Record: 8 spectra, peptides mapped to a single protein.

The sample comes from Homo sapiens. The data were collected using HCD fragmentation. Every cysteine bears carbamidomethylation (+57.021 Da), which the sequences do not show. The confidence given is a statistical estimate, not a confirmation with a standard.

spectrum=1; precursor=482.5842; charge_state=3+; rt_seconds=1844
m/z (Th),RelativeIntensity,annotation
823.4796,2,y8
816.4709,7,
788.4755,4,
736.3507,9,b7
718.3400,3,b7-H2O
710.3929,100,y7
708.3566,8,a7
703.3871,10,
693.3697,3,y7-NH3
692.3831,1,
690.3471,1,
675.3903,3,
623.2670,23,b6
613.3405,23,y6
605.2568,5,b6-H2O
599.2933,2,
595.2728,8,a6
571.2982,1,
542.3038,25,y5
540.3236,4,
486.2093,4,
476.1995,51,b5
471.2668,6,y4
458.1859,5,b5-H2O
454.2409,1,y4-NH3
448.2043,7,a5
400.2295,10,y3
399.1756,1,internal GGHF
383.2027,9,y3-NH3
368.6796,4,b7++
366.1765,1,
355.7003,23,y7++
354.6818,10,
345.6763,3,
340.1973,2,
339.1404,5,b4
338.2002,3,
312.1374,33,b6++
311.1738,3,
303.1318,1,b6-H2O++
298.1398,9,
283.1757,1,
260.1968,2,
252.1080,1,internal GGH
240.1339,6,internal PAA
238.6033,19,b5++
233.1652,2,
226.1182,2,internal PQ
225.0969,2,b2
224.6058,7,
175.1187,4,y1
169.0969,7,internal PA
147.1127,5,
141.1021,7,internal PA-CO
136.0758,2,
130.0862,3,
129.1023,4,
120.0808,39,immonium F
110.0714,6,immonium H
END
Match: HSGGHFIPAAAPQR
Estimated confidence: 0.99
Not ruled out: none in contention

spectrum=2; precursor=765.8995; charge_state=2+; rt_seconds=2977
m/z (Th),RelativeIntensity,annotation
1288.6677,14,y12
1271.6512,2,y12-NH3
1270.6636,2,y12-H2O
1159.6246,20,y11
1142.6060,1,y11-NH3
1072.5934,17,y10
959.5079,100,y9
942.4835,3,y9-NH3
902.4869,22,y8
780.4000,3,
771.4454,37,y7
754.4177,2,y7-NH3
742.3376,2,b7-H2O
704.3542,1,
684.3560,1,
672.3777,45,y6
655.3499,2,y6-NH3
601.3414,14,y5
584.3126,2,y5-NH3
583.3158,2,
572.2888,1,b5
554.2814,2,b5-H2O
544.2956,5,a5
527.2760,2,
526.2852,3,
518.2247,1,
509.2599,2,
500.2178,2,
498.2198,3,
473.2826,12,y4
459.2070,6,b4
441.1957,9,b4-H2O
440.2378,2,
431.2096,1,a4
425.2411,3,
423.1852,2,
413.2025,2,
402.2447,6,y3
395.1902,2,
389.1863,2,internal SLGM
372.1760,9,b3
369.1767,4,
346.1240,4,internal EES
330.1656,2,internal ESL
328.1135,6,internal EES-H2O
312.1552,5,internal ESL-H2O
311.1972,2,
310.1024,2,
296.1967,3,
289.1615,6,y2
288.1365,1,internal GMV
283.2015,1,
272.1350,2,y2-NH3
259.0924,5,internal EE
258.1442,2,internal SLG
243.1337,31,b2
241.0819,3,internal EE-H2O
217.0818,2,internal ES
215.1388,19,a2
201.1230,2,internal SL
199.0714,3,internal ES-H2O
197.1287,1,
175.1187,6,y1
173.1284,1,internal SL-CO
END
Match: LEESLGMVAQALNR
Estimated confidence: 0.99
Not ruled out: none in contention

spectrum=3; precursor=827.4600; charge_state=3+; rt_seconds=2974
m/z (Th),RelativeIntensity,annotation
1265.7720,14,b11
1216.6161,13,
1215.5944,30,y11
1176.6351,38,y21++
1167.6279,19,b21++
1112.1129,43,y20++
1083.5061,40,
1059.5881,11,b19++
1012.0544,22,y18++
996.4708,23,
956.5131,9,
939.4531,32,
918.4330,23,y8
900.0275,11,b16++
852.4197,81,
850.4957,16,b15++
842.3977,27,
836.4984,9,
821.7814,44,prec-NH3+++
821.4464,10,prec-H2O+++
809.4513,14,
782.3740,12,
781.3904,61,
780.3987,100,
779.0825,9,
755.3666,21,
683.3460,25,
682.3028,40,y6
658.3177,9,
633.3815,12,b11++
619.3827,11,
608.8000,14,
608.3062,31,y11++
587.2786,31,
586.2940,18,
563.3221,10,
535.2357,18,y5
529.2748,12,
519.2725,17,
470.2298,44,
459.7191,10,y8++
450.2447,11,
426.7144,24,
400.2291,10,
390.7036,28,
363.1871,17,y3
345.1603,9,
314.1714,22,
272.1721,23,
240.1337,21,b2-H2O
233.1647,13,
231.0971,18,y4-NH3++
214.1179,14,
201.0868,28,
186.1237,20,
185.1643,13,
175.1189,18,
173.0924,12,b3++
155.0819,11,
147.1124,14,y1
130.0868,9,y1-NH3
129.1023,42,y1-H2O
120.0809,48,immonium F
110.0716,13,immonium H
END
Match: KESILQRPLSLPSLHVFGDTDK
Estimated confidence: 0.90
Not ruled out: none in contention

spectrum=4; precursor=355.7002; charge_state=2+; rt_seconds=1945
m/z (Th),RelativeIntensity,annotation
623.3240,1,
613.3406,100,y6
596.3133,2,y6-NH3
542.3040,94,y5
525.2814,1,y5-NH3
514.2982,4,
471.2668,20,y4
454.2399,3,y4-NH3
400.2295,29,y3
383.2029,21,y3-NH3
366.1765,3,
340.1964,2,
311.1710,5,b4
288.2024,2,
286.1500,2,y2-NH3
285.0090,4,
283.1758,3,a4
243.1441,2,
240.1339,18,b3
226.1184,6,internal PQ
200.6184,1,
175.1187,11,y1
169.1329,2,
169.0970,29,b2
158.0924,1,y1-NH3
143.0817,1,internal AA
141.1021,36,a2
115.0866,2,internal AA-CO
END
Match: PAAAPQR
Estimated confidence: 0.99
Not ruled out: none in contention

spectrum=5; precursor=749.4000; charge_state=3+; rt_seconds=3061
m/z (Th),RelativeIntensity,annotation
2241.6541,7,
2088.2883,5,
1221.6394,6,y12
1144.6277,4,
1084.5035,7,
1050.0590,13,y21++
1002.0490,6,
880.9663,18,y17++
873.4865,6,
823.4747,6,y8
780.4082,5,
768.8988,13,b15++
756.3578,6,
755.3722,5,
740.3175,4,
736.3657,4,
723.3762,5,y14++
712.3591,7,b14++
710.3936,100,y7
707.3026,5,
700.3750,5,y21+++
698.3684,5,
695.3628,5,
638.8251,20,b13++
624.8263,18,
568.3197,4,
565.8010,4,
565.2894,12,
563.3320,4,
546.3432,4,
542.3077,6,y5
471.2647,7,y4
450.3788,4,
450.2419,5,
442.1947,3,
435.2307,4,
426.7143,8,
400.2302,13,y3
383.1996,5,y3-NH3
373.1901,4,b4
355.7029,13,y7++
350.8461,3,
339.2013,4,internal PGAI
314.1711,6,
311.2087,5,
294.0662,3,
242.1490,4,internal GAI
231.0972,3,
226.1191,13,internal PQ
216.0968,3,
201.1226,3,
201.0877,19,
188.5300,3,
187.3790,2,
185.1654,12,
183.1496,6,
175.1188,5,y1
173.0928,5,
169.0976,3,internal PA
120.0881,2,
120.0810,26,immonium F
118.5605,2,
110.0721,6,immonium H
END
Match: FPGAITLTHSGGHFIPAAAPQR
Estimated confidence: 0.99
Not ruled out: none in contention

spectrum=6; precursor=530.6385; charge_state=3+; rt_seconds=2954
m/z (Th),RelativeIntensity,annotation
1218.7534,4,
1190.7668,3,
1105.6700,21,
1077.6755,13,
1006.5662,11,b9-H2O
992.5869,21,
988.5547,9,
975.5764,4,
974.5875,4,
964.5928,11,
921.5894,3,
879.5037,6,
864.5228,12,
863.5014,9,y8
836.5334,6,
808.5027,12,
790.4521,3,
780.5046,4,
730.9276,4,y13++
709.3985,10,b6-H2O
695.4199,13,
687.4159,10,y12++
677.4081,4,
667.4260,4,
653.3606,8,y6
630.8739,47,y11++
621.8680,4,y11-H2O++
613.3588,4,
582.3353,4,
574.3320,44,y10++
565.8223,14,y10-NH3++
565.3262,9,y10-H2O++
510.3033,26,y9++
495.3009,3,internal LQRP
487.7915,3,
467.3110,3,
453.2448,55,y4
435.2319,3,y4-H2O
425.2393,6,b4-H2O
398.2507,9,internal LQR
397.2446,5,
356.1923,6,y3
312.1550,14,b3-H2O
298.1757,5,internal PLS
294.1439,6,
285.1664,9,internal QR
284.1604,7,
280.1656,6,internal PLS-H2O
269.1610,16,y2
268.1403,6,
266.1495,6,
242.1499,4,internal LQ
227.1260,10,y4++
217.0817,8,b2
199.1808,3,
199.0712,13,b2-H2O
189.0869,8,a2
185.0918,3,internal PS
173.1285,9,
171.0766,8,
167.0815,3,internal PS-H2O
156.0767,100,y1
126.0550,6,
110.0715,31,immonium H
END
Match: ESILQRPLSLPSLH
Estimated confidence: 0.99
Not ruled out: none in contention

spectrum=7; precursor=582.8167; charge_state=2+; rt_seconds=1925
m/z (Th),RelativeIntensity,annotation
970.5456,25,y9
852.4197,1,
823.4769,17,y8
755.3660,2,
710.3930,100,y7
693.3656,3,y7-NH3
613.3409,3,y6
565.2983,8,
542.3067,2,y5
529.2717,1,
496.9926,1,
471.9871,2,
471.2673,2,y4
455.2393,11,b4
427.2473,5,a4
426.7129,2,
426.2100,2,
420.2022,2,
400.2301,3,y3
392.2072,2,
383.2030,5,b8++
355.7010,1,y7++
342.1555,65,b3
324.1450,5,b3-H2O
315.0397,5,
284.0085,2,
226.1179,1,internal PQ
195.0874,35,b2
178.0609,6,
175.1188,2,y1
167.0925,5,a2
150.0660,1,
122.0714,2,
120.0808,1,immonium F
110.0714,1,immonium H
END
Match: GHFIPAAAPQR
Estimated confidence: 0.99
Not ruled out: none in contention

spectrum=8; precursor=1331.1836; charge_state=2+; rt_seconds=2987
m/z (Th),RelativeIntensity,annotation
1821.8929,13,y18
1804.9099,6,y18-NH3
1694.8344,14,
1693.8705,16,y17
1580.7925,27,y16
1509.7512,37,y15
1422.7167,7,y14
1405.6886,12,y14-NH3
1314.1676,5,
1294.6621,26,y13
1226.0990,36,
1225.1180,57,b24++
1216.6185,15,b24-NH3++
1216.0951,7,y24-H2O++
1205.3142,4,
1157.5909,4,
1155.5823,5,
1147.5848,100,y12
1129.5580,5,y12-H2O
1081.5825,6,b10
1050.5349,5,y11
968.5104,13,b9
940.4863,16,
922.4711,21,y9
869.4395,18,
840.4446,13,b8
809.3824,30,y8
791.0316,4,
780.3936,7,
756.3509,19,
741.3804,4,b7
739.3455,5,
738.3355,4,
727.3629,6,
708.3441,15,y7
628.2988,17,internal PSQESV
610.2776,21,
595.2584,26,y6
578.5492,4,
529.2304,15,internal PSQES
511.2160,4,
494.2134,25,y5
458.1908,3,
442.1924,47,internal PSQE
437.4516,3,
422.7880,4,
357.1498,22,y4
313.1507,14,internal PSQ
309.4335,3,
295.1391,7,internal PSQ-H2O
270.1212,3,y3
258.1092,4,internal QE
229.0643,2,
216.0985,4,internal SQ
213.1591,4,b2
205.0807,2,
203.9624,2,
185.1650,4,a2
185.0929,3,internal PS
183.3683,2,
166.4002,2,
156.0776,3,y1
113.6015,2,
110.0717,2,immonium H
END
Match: VIPSQESVQLASQFPGAITLTHSGGH
Estimated confidence: 0.99
Not ruled out: none in contention

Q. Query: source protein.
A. Esterase OVCA2 (OVCA2, Q8WZ82).

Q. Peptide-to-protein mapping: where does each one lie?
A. LEESLGMVAQALNR (95-108), KESILQRPLSLPSLHVFGDTDK (159-180), ESILQRPLSLPSLH (160-173), VIPSQESVQLASQFPGAITLTHSGGH (181-206), FPGAITLTHSGGHFIPAAAPQR (194-215), HSGGHFIPAAAPQR (202-215), GHFIPAAAPQR (205-215), PAAAPQR (209-215).

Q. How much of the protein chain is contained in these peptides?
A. Out of 227 residues, 71; that is 31%.